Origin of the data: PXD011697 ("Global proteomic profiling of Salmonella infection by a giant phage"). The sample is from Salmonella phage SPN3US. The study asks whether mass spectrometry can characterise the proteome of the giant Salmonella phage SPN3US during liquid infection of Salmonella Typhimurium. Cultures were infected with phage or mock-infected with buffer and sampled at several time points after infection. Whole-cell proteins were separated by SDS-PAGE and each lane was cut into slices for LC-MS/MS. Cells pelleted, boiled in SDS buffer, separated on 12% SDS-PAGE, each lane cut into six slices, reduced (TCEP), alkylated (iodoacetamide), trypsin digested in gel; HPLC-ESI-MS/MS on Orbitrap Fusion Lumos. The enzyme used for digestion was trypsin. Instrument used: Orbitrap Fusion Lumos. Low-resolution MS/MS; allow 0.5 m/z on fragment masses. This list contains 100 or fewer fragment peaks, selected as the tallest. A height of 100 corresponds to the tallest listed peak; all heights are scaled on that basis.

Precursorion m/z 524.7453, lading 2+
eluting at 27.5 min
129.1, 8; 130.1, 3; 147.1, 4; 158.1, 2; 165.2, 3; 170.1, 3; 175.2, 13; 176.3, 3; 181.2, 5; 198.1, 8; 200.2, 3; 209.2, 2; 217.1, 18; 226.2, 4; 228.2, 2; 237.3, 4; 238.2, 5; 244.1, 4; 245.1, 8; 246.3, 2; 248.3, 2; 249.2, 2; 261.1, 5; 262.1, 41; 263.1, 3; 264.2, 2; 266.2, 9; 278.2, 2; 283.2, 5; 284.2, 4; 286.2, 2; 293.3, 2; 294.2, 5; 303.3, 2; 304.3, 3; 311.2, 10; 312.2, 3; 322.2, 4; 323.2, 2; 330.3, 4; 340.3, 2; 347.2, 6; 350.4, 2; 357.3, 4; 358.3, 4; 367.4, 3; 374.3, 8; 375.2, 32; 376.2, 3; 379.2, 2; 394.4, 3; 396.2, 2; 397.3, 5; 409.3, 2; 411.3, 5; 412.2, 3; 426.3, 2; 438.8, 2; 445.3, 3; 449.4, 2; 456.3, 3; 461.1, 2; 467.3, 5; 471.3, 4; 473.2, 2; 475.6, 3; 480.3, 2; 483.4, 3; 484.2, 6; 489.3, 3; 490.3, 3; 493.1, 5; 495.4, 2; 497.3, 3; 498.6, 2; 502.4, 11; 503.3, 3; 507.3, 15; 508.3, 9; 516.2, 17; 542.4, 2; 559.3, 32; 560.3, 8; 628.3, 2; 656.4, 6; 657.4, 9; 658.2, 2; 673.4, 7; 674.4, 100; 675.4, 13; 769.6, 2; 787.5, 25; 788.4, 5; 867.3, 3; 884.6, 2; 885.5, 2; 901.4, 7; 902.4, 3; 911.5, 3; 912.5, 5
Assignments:
158.1 → y1-17
175.2 → y1
244.1 → b2-18
245.1 → b2-17
262.1 → b2
286.2 → y2-17
303.3 → y2
347.2 → a3
358.3 → b3-17
374.3 → y3
375.2 → b3
376.2 → b3 13C
445.3 → y4
473.2 → b4-17
490.3 → b4
502.4 → y5
503.3 → y5 13C
559.3 → y6
560.3 → y6 13C
657.4 → b7-18 or y7-17
674.4 → y7
675.4 → b7
787.5 → y8
788.4 → y8 13C
Suggested sequence: M[+15.9949]NIN[+0.9840]GGAAQR
How sure: secure, 99%
Mods: oxidation on M1 and deamidation on N4
Formula: C40H69N15O16S
Mass error: -0.7 ppm
Intensity explained: 52%
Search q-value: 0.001
Measured neutral mass: 1047.476 Da
Order not shown by the fragments: M1-N2